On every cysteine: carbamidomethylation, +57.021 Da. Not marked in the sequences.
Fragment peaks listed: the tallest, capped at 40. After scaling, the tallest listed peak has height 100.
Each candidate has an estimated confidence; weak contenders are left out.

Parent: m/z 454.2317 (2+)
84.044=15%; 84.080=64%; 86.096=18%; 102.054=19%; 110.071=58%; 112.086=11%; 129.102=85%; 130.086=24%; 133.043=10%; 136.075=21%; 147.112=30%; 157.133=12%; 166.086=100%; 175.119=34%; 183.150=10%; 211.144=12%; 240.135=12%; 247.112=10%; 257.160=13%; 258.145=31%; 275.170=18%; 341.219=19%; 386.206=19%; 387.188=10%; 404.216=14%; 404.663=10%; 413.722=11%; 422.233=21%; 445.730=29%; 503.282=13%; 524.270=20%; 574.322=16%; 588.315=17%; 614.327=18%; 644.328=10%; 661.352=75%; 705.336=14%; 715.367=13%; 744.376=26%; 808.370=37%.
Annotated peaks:
mz,ion
147.112,y1
275.170,y2
404.216,y3
503.282,y4
574.322,y5
661.352,y6
247.112,b2
129.102,y1-H2O
130.086,y1-NH3
257.160,y2-H2O
258.145,y2-NH3
386.206,y3-H2O
387.188,y3-NH3
644.328,y6-NH3
422.233,p-CH4SO++
84.044,immonium E-H2O
84.080,immonium K-NH3
102.054,immonium E
Matches: {"VM(ox)SAVEQK": "almost certain"}
PTMs: oxidation on M2 | Formula: C37H66N10O14S | Precursor mass error: +0.9 ppm | Explained intensity: 49% | Cleavages seen: 6 of 7 | Source protein: Domain K-type RNA binding proteins family protein (TGME49_235930, A0A125YQ54) | Position in protein: 258-265 | Protein's organism: Toxoplasma gondii | Order taken from the database: V1-M2

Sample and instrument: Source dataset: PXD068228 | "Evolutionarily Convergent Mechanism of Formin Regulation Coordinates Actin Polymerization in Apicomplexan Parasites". The biological material was derived from Toxoplasma gondii ME49. Experimental condition: strain: ME49; extract: in-gel tryptic digest. enzyme=trypsin. The instrument used was Orbitrap Eclipse.